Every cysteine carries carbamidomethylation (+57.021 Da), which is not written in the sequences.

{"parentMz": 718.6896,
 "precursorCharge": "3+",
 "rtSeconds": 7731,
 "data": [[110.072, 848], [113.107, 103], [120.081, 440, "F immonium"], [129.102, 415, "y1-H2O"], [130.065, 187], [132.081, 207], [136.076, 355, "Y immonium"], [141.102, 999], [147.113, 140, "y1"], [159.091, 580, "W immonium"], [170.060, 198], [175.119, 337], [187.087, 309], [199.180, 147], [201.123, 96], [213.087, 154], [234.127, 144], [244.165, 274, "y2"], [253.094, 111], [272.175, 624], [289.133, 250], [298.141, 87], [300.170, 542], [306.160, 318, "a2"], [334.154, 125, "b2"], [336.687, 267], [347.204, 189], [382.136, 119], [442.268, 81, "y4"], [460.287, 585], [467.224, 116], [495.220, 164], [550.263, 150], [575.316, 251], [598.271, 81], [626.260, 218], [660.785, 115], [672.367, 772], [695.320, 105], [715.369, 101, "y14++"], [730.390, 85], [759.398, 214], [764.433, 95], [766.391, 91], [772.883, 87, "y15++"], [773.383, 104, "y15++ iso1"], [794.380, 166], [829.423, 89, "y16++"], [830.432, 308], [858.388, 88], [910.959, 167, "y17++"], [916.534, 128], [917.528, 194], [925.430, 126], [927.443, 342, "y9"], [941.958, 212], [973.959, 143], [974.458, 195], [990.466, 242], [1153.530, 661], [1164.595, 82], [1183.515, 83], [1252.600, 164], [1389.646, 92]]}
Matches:
* WFYIDFGGLKPSGS[Formyl]EPTPK, doubtful, 25%
* WFYIDFGGLKPS[Formyl]GSEPTPK, doubtful, 15%
The peaks do not settle the modification site.
Observed mass: 2153.047 Da

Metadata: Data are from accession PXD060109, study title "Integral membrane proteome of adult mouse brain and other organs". Taxonomy: Mus musculus. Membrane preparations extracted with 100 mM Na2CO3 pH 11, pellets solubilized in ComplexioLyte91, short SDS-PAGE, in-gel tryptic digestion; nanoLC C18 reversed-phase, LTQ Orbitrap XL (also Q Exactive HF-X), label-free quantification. Recorded for this sample: genotype: wild type; material: spleen; extract: integral membrane fraction (carbonate-extracted); time: adult. Proteolysis was carried out with trypsin.